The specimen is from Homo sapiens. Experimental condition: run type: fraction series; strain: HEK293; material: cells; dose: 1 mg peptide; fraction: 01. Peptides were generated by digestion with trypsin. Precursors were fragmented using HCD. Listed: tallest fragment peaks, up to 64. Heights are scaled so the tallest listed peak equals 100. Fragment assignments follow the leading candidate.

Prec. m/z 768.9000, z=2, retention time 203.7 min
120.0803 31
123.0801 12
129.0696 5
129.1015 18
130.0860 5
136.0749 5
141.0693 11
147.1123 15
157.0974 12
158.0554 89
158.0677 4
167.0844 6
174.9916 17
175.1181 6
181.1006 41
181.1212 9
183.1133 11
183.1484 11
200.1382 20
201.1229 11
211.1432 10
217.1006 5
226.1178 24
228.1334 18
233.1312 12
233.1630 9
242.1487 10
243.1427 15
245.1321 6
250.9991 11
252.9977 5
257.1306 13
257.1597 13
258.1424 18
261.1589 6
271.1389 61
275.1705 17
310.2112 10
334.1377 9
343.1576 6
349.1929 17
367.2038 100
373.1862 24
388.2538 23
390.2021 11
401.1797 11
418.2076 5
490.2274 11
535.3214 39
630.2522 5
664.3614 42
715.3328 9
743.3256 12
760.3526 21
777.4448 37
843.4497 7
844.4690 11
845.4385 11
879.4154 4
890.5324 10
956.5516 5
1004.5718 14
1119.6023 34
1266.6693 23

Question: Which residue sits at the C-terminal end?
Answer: Lysine, K.

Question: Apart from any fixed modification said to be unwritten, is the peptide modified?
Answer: Yes, the peptide is modified: carbamylation on the N-terminus.

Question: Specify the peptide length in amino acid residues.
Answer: Length: 12 residues.

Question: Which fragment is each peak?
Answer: 147.1123 [y1 +K]; 275.1705 [y2 +Q]; 388.2538 [y3 +L]; 535.3214 [y4 +F]; 664.3614 [y5 +E]; 777.4448 [y6 +I]; 890.5324 [y7 +L]; 1004.5718 [y8 +N]; 1119.6023 [y9 +D]; 1266.6693 [y10 +F]; 158.0554 [b1 +(carb)-N]; 271.1389 [b2 +L]; 418.2076 [b3 +F]; 760.3526 [b6 +DNL]; 129.1015 [y1-H2O]; 130.0860 [y1-NH3]; 257.1597 [y2-H2O]; 258.1424 [y2-NH3]; 401.1797 [b3-NH3]; 630.2522 [b5-NH3]; 743.3256 [b6-NH3]; 243.1427 [a2]; 200.1382 [internal NL-CO]; 228.1334 [internal NL]; 233.1630 [internal LF-CO]; 242.1487 [internal LQ]; 261.1589 [internal LF]; 343.1576 [internal DNL]; 390.2021 [internal IEF]; 490.2274 [internal LFDN]; 120.0803 [F immonium]

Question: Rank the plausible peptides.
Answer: (carb)-NLFDNLIEFLQK (firm, 99%)

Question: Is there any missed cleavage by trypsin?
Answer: Zero missed sites.

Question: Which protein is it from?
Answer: Origin recognition complex subunit 3 (ORC3, Q9UBD5), residues 68 to 79.